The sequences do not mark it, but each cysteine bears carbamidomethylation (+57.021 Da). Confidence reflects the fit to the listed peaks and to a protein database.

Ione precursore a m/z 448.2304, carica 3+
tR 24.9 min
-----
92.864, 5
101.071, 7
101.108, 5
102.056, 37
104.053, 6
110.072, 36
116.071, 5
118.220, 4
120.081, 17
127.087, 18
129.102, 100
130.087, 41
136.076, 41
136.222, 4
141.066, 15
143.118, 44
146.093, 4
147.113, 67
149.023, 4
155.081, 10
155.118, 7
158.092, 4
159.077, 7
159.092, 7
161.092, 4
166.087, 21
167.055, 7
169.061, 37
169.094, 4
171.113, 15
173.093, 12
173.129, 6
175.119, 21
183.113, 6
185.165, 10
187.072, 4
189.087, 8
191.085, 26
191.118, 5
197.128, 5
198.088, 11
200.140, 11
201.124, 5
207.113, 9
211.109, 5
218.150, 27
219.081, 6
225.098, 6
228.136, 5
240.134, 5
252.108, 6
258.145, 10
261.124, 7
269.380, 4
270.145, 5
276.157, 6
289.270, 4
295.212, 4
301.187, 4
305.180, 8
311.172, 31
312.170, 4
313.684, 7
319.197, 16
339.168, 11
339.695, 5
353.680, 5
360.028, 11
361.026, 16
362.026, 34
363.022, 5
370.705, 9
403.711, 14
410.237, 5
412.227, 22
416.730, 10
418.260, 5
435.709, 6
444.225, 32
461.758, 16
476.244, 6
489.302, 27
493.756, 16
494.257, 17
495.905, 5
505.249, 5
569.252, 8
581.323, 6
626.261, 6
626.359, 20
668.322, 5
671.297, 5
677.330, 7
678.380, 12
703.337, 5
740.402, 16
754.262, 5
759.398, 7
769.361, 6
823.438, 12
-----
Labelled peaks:
ion	m/z
y1	147.11
y2	218.15
y3	319.20
y5	489.30
y6	626.36
y6++	313.68
y7	740.40
y7++	370.71
y8++	444.23
y9++	493.76
b2	187.07
y1-H2O	129.10
y1-NH3	130.09
y2-H2O	200.14
y2-NH3	201.12
y3-H2O	301.19
y8-CH4SO	823.44
y8-CH4SO++	412.23
y8-NH3++	435.71
y9-CH4SO++	461.76
b2-H2O	169.06
b4-H2O	339.17
a1	102.06
a2	159.08
internal GGL	228.14
K immonium	101.11
M immonium	104.05
H immonium	110.07
y9++ iso1	494.26
Assignment: EGGLVM[Oxidation]NHGITAK
Probability correct: 99%
Alternatives: none found
Elemental formula: C56H95N17O19S
Calculated mass: 1341.6711 Da
Error: -1.3 ppm
Bonds covered: 9 of 12
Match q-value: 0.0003
Observed mass: 1341.669 Da
Residues whose order the peaks leave open: E1-G2, G3-L4, G9-I10

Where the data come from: Peptides were generated by digestion with trypsin. Setup: Q Exactive, HCD.